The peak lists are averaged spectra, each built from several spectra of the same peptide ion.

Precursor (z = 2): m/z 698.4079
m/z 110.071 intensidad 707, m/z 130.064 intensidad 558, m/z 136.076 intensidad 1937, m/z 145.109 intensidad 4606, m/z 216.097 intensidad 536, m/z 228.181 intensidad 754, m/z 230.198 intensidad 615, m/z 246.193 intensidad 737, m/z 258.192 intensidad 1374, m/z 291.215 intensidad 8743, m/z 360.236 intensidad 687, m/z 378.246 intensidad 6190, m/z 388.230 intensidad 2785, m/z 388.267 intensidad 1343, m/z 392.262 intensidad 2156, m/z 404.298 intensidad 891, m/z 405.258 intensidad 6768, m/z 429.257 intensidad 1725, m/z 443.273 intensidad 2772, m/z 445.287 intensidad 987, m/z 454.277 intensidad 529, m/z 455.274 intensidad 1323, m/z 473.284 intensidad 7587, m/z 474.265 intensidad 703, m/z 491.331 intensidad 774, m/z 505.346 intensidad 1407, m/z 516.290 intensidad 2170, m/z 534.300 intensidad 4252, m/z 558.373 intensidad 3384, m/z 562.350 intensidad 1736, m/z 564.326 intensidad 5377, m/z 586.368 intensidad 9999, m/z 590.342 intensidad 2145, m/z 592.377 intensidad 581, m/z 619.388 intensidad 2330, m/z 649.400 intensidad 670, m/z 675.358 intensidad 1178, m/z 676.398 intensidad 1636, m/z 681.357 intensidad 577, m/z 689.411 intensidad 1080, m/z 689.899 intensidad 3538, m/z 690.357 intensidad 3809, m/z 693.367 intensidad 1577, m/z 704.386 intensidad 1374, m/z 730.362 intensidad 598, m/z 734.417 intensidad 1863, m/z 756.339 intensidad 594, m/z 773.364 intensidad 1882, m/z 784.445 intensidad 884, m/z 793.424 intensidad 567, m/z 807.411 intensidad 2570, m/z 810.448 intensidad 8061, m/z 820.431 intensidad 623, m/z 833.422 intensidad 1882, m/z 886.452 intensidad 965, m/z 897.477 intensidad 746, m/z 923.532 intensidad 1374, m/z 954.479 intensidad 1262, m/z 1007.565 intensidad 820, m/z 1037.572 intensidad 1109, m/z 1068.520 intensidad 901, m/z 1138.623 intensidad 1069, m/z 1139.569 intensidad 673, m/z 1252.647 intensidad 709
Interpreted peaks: [(291.215, "y1"), (405.258, "y2"), (534.300, "y3"), (810.448, "y5"), (923.532, "y6"), (1037.572, "y7"), (1138.623, "y8"), (258.192, "b1"), (473.284, "b3"), (586.368, "b4"), (388.230, "y2-NH3"), (516.290, "y3-H2O"), (793.424, "y5-NH3"), (455.274, "b3-H2O"), (230.198, "a1"), (445.287, "a3"), (558.373, "a4"), (689.899, "p-NH3 2+"), (216.097, "TN internal"), (136.076, "imm Y"), (145.109, "cleaved tag")]
Rank 1: (+144.10)-ITNILYENK(+144.10)
Estimated confidence: 99%
Not ruled out: -
Mods: an iTRAQ 4-plex tag on the N-terminus and an iTRAQ 4-plex tag on K9
Monoisotopic mass: 1394.8013 Da
Matched intensity: 54%
Order taken from the database: L5-Y6

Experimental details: Taxon: Plasmodium falciparum. How were the ions fragmented? By HCD.